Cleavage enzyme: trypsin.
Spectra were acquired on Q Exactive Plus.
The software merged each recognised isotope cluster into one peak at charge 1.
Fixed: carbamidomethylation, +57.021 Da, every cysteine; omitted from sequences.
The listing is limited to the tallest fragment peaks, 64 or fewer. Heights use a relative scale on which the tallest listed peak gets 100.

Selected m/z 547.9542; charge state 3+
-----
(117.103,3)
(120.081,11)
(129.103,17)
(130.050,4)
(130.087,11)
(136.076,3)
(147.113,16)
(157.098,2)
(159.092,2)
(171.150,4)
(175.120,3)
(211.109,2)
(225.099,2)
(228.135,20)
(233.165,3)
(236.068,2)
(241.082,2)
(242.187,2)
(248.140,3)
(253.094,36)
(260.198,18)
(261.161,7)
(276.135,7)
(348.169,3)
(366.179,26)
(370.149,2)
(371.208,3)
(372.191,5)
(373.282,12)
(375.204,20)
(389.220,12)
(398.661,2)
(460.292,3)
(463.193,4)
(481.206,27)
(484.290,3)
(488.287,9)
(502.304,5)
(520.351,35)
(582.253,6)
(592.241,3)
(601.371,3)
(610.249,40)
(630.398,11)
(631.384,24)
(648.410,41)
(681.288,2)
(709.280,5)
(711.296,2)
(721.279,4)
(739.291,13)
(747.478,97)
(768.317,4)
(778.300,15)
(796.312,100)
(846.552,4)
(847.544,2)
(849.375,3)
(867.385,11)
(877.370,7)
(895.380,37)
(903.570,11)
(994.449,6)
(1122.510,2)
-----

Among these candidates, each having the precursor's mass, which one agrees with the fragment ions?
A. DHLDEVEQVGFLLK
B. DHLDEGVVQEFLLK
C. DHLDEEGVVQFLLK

Selected: C, DHLDEEGVVQFLLK.

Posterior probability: 99%
Marked peaks: 120.08 [imm. F], 129.10 [y1-H2O+], 130.09 [y1-NH3+], 147.11 [y1+], 157.10 [internal-GV], 225.10 [a2+], 228.14 [internal-VQ], 233.17 [internal-FL-CO], 242.19 [y2-H2O+], 248.14 [internal-QF-CO], 253.09 [b2+], 260.20 [y2+], 261.16 [internal-FL], 276.14 [internal-QF], 348.17 [b3-H2O+], 366.18 [b3+], 370.15 [b6++], 373.28 [y3+], 375.20 [internal-VQF], 389.22 [internal-QFL], 398.66 [b7++], 463.19 [b4-H2O+], 481.21 [b4+], 488.29 [internal-VQFL], 502.30 [internal-QFLL], 520.35 [y4+], 582.25 [a5+], 592.24 [b5-H2O+], 610.25 [b5+], 631.38 [y5-NH3+], 648.41 [y5+], 711.30 [a6+], 721.28 [b6-H2O+], 739.29 [b6+], 747.48 [y6+], 768.32 [a7+], 778.30 [b7-H2O+], 796.31 [b7+], 846.55 [y7+], 867.39 [a8+], 877.37 [b8-H2O+], 895.38 [b8+], 903.57 [y8+], 994.45 [b9+], 1122.51 [b10+]